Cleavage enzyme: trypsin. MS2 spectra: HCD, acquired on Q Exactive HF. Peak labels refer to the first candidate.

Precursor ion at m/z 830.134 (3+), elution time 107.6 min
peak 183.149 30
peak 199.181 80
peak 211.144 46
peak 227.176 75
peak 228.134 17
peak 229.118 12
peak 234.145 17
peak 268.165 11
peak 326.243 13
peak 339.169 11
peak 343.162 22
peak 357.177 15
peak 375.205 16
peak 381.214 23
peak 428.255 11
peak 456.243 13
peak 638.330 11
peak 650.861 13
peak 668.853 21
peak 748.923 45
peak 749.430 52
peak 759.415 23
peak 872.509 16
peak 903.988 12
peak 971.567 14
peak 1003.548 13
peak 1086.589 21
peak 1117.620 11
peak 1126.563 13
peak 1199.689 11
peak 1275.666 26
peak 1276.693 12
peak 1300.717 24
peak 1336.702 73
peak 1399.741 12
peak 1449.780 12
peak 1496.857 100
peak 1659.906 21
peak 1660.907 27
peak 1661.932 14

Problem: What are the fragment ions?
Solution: 234.145 y2 +SK; 381.214 y3 +F; 759.415 y6 +HQI; 872.509 y7 +L; 971.567 y8 +V; 1086.589 y9 +D; 1199.689 y10 +L; 1300.717 y11 +T; 650.861 y11^2; 1496.857 y13 +PV; 748.923 y13^2; 1659.906 y14 +Y; 903.988 y15^2 +F; 227.176 b2 +II; 326.243 b3 +V; 199.181 a2; 228.134 int NL; 229.118 int VE; 339.169 int ENL-H2O; 343.162 int VEN; 357.177 int ENL; 375.205 int NLF; 456.243 int IVEN; 749.430 y13^2 13C; 1660.907 y14 13C

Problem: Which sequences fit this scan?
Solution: IIVENLFYPVTLDVLHQIFSK
Conf.: 99%

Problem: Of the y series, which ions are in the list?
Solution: y2, y3, y6, y7, y8, y9, y10, y11, y13, y14 and y15.

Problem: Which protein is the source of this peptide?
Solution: Polypyrimidine tract-binding protein 1 (PTBP1, P26599), residues 186 to 206.

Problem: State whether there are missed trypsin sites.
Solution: Count: 0.

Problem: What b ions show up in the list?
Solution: b2 and b3.